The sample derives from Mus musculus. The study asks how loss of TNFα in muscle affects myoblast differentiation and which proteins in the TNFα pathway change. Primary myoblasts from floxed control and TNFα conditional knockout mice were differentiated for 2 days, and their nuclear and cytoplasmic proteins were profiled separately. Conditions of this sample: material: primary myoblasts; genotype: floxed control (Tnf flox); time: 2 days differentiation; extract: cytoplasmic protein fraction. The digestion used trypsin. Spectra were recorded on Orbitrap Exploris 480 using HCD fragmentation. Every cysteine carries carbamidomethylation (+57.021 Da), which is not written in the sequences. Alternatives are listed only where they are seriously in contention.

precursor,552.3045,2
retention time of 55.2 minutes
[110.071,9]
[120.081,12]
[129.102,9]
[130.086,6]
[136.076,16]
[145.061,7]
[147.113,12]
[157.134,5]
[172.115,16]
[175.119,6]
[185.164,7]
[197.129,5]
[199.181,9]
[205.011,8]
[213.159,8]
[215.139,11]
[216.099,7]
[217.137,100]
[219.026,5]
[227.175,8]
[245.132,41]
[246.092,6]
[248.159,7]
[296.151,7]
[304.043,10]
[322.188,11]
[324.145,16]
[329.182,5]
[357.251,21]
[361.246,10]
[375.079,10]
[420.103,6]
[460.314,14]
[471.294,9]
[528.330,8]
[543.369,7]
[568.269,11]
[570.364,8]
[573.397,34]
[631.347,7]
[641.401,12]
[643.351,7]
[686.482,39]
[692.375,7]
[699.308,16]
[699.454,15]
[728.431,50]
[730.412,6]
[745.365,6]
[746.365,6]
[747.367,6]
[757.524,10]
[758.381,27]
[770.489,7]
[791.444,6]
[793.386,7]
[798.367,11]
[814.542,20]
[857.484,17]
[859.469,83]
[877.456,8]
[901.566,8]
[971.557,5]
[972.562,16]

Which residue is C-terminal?
Lysine, i.e. K.

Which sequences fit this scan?
MLMSAVNPLK
Reliability: 0.99

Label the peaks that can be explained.
217.137 = a2; 859.469 = y8; 728.431 = y7; 245.132 = b2; 357.251 = y3; 972.562 = y9; 147.113 = y1; 641.401 = y6; 129.102 = y1-H2O; 471.294 = y4; 570.364 = y5; 130.086 = y1-NH3

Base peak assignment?
At m/z 217.137: a2, corresponding to the first 2 residues (ML), charge 1+, minus CO.

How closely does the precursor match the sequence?
Error +6.0 ppm vs. calculated m/z 552.3012.

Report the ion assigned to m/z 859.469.
The peak at m/z 859.469 belongs to y8, i.e. the last 8 residues (MSAVNPLK), charge 1+.

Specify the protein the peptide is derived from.
WASH complex subunit 5 (Washc5, Q8C2E7), residues 911 to 920.